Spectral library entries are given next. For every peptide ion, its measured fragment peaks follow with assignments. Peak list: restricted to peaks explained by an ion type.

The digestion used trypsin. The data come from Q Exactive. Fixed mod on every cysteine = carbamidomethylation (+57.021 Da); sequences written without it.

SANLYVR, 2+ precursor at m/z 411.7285
1) moz = 136.08 abundance = 67 annotation = immonium Y
2) moz = 141.07 abundance = 14 annotation = b2-H2O
3) moz = 159.08 abundance = 40 annotation = b2
4) moz = 175.12 abundance = 100 annotation = y1
5) moz = 257.16 abundance = 20 annotation = y2-NH3
6) moz = 274.19 abundance = 20 annotation = y2
7) moz = 437.25 abundance = 50 annotation = y3
8) moz = 550.34 abundance = 26 annotation = y4
9) moz = 647.35 abundance = 29 annotation = y5-NH3
10) moz = 664.38 abundance = 57 annotation = y5
Conf.: near certain

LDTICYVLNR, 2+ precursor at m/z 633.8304
1) moz = 133.04 abundance = 9 annotation = immonium C(cam)
2) moz = 136.08 abundance = 27 annotation = immonium Y
3) moz = 175.12 abundance = 18 annotation = y1
4) moz = 187.14 abundance = 35 annotation = int. TI-CO
5) moz = 197.13 abundance = 6 annotation = int. TI-H2O
6) moz = 201.12 abundance = 16 annotation = a2
7) moz = 215.14 abundance = 8 annotation = int. TI
8) moz = 217.08 abundance = 5 annotation = int. DT
9) moz = 229.12 abundance = 33 annotation = b2
10) moz = 272.14 abundance = 4 annotation = y2-NH3
11) moz = 289.16 abundance = 7 annotation = y2
12) moz = 296.11 abundance = 9 annotation = int. CY-CO
13) moz = 312.15 abundance = 20 annotation = b3-H2O
14) moz = 324.10 abundance = 10 annotation = int. CY
15) moz = 330.17 abundance = 17 annotation = b3
16) moz = 385.22 abundance = 4 annotation = y3-NH3
17) moz = 402.24 abundance = 11 annotation = y3
18) moz = 423.17 abundance = 4 annotation = int. CYV
19) moz = 501.31 abundance = 10 annotation = y4
20) moz = 664.38 abundance = 37 annotation = y5
21) moz = 824.41 abundance = 100 annotation = y6
22) moz = 937.48 abundance = 16 annotation = y7
23) moz = 1038.53 abundance = 12 annotation = y8
Conf.: near certain

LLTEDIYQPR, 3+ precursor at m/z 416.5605
1) moz = 101.07 abundance = 8 annotation = immonium Q
2) moz = 136.08 abundance = 100 annotation = immonium Y
3) moz = 158.09 abundance = 14 annotation = y1-NH3
4) moz = 175.12 abundance = 40 annotation = y1
5) moz = 187.14 abundance = 4 annotation = int. LT-CO
6) moz = 197.13 abundance = 3 annotation = int. LT-H2O
7) moz = 199.18 abundance = 30 annotation = a2
8) moz = 201.12 abundance = 7 annotation = int. DI-CO
9) moz = 203.10 abundance = 14 annotation = int. TE-CO
10) moz = 215.14 abundance = 6 annotation = int. LT
11) moz = 227.07 abundance = 4 annotation = int. ED-H2O
12) moz = 227.18 abundance = 17 annotation = b2
13) moz = 229.12 abundance = 4 annotation = int. DI
14) moz = 231.10 abundance = 15 annotation = int. TE
15) moz = 245.08 abundance = 4 annotation = int. ED
16) moz = 255.15 abundance = 25 annotation = y2-NH3
17) moz = 272.17 abundance = 54 annotation = y2
18) moz = 292.13 abundance = 6 annotation = int. YQ
19) moz = 328.11 abundance = 6 annotation = int. TED-H2O
20) moz = 346.13 abundance = 33 annotation = int. TED
21) moz = 382.22 abundance = 6 annotation = y3-H2O
22) moz = 383.21 abundance = 18 annotation = y3-NH3
23) moz = 400.23 abundance = 26 annotation = y3
24) moz = 459.21 abundance = 6 annotation = int. LTED
25) moz = 554.28 abundance = 7 annotation = b5-H2O
26) moz = 563.30 abundance = 56 annotation = y4
27) moz = 572.29 abundance = 7 annotation = b5
28) moz = 676.38 abundance = 4 annotation = y5
29) moz = 791.40 abundance = 10 annotation = y6
Conf.: near certain